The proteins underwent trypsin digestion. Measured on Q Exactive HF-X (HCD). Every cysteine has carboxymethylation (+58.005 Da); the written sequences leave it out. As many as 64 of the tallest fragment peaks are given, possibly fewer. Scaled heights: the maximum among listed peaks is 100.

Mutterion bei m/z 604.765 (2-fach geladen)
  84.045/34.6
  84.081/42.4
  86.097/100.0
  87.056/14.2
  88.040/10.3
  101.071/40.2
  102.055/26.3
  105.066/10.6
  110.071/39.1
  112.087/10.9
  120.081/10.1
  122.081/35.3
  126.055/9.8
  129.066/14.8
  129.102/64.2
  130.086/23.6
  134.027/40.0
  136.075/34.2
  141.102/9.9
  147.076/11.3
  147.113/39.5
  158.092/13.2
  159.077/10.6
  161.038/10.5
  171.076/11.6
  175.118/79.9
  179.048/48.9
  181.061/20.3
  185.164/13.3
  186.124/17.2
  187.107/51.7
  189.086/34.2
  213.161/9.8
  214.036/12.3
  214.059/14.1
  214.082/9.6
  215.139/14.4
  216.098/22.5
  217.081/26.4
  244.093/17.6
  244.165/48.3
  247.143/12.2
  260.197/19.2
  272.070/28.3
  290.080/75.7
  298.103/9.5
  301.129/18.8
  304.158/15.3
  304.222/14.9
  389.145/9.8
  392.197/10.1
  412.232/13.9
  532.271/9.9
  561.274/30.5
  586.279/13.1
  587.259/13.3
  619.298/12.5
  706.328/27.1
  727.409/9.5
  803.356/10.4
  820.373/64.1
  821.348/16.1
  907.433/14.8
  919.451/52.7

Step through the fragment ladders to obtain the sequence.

The precursor ion at m/z 604.765 carries charge 2+, so its neutral mass is 1207.515 Da.

y series (read from the C-terminus; start 19.018, water plus a proton):
y1 175.118: +156.100 = R
y2 304.158: +129.040 = E
y4 532.271: +228.113 = a gap that may be D + L/I, or E + V, or M + P (this step gives no order)
y5 619.298: +87.027 = S
y6 706.328: +87.030 = S
y7 820.373: +114.045 = N
y8 919.451: +99.078 = V
Remainder from the last y ion to MH+: 289.07 = a gap that may be C(+58.01) + Q (this step gives no order)

b series | from N-terminus | start H+ (1.007):
b2 290.080: +289.073 = a gap that may be C(+58.01) + Q (this step gives no order)
b3 389.145: +99.065 = V

So far the sequence reads [gap 289.073]VNSS[gap 228.113]ER, with masses in place of the unread parts.

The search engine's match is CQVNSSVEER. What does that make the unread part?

- C(cm)Q: calculated 289.073, observed 289.073
- VE: calculated 228.111, observed 228.113
Calculated mass 1207.514 Da; observed 1207.515 Da.

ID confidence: 99%
Ions assigned: 84.05 -> immonium E-H2O, 87.06 -> immonium N, 101.07 -> immonium Q, 102.06 -> immonium E, 112.09 -> immonium R-NH3, 134.03 -> a1, 158.09 -> y1-NH3, 175.12 -> y1, 272.07 -> b2-H2O, 290.08 -> b2, 304.16 -> y2, 389.15 -> b3, 532.27 -> y4, 619.30 -> y5, 706.33 -> y6, 803.36 -> y7-NH3, 820.37 -> y7, 919.45 -> y8